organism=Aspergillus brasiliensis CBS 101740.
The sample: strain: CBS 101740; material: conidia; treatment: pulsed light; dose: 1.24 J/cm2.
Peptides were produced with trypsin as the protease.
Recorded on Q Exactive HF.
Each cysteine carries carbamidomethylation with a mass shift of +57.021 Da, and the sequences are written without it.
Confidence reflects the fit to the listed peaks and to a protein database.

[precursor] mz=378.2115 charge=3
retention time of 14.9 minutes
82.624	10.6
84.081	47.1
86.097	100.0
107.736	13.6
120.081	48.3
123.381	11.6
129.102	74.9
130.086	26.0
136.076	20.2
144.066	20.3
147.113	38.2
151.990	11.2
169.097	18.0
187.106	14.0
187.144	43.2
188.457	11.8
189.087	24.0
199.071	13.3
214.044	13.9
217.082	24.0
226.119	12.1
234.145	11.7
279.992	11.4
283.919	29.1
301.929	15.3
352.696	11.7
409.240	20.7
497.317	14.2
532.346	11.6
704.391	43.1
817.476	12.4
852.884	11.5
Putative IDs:
1) VDTLGDKGLSK, 0.99
Molecular formula: C48H85N13O18 | Calculated mass: 1131.6136 Da | Intensity explained: 52% | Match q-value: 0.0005 | From protein: Pathogenesis associated protein Cap20 (ASPBRDRAFT_44872, A0A1L9UG54) | Residues: 82-92 | Species: Aspergillus brasiliensis | Precursor neutral mass: 1131.613 Da | Residues the ladder does not order: V1-T3, G5-D6, K7-L9
Marked peaks: 86.097 imm L/I, 129.102 y1-H2O, 84.081 imm K-NH3, 704.391 y7, 147.113 y1, 130.086 y1-NH3, 409.240 y8^2, 187.106 a2, 817.476 y8, 352.696 y7^2, 234.145 y2, 532.346 y5